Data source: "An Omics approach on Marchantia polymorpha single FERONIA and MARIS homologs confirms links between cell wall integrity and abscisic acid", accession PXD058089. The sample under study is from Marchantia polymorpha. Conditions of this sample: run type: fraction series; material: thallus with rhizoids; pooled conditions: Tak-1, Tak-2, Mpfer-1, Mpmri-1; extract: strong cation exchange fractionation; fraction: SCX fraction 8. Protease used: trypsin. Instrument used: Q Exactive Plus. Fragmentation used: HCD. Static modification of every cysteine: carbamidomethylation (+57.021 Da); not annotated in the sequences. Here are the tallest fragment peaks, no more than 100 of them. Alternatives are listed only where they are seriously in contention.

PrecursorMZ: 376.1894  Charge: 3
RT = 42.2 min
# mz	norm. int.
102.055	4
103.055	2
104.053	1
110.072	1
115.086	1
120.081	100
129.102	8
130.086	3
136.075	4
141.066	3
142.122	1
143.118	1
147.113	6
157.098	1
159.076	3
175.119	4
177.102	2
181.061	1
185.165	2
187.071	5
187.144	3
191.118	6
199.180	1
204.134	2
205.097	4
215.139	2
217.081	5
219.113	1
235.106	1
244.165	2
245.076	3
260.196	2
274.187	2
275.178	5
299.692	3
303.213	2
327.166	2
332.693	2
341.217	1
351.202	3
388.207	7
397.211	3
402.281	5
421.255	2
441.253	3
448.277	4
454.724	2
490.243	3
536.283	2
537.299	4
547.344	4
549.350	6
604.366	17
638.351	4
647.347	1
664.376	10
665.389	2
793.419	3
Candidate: FADEN[Deamidated]FVRK
Estimated probability: 0.99
Modified residues: deamidation on N5
Calculated mass: 1125.5455 Da
Bonds covered: 8 of 8
Source protein: Peptidyl-prolyl cis-trans isomerase (AXG93_3932s1030, A0A176VHH1)
Location: 93-101
Peaks accounted for:
147.113 y1
303.213 y2
402.281 y3
549.350 y4
275.178 y4++
664.376 y5
332.693 y5++
793.419 y6
397.211 y6++
454.724 y7++
490.243 y8++
327.166 y8+++
219.113 b2
129.102 y1-H2O
130.086 y1-NH3
647.347 y5-NH3
388.207 y6-H2O++
191.118 a2
159.076 AD-CO internal
187.071 AD internal
217.081 DE-CO internal
245.076 DE internal
102.055 immonium E
120.081 immonium F